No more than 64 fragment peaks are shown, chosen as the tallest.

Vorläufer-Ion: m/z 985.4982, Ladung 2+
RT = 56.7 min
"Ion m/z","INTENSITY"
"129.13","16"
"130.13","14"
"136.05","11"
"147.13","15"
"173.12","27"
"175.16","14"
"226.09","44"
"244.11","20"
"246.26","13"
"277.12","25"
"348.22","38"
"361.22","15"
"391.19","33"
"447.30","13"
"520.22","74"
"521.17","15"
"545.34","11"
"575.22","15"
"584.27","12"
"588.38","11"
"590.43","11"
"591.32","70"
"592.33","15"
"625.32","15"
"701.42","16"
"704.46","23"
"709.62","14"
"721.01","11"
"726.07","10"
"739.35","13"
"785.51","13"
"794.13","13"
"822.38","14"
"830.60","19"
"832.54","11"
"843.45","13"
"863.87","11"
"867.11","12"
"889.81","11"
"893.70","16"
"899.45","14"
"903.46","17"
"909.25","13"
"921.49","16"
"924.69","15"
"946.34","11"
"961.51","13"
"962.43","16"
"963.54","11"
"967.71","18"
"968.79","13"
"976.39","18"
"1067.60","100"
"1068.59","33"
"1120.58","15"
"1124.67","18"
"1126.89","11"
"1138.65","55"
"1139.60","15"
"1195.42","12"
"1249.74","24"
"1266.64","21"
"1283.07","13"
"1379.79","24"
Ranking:
* [Carbamyl]-TVFEALQAPAC[Carbamidomethyl]HENLVK, 90%
Mods: carbamylation on the N-terminus and carbamidomethylation on C11; Formula: C86H136N24O27S; Calculated mass: 1968.9727 Da; Matched intensity: 54%; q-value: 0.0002; Protein's organism: Mus musculus; Order not fixed by the main ion series: T1-V2, P9-A10, H12-L15
Marked peaks: 129.13 y1-H2O; 147.13 y1; 226.09 b2-H2O; 244.11 b2; 246.26 y2; 391.19 b3; 520.22 b4; 521.17 b4 iso1; 591.32 b5; 592.33 b5 iso1; 704.46 b6; 726.07 y13++; 739.35 y6; 832.54 b7; 863.87 y15++; 899.45 y7; 903.46 b8; 976.39 precursor-H2O++; 1067.60 y9; 1068.59 y9 iso1; 1120.58 y10-H2O; 1138.65 y10; 1139.60 y10 iso1; 1266.64 y11; 1379.79 y12

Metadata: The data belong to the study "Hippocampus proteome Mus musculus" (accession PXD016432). Organism: Mus musculus. Proteins were subjected to digestion with trypsin. Mass spectrometer Orbitrap Fusion ETD, fragmentation HCD. Fragments were measured at unit resolution, so match them within 0.5 m/z.